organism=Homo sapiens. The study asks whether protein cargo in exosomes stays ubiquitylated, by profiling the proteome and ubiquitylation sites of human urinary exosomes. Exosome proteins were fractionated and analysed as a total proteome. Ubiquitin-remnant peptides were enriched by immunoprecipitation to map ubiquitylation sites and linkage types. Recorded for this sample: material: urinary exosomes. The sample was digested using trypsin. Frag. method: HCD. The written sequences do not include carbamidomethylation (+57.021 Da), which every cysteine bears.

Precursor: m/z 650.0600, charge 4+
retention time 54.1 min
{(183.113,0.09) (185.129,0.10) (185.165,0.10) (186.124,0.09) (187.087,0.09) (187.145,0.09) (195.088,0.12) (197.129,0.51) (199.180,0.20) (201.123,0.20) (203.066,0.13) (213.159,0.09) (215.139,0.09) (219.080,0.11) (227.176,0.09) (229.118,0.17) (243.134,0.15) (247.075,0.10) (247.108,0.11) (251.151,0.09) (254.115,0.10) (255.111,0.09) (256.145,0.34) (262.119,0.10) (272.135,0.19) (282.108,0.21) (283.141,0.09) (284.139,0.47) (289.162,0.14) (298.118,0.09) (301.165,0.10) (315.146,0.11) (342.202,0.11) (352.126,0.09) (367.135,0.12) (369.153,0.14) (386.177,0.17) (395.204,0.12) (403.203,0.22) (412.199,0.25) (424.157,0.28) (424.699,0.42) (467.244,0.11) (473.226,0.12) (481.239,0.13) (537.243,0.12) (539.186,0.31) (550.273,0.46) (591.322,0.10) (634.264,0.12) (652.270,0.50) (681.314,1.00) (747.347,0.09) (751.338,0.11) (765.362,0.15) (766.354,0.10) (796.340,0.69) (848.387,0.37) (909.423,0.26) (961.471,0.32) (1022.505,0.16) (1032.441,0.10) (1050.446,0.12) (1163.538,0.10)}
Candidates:
1. DSPVIDGHNDLPWQLLDMFNNR picked at isotope +1 0.60
2. DSPVIDGHNDLPWQ[Deamidated]LLDMFNNR 0.30
Protein: Dipeptidase 1 (DPEP1, P16444); Species: Homo sapiens; Precursor neutral mass: 2596.211 Da (M+1 peak)
Labelled peaks (best match): 681.314 y(5), 796.340 y(6), 550.273 y(4), 424.157 int. DGHN, 909.423 y(7), 412.199 int. PWQ, 403.203 y(3), 282.108 b(3)-H2O, 272.135 y(2)-NH3, 386.177 y(3)-NH3, 1022.505 y(8), 289.162 y(2), 203.066 b(2), 367.135 int. HND, 1050.446 b(10), 342.202 int. LLD, 1163.538 b(11), 1032.441 b(10)-H2O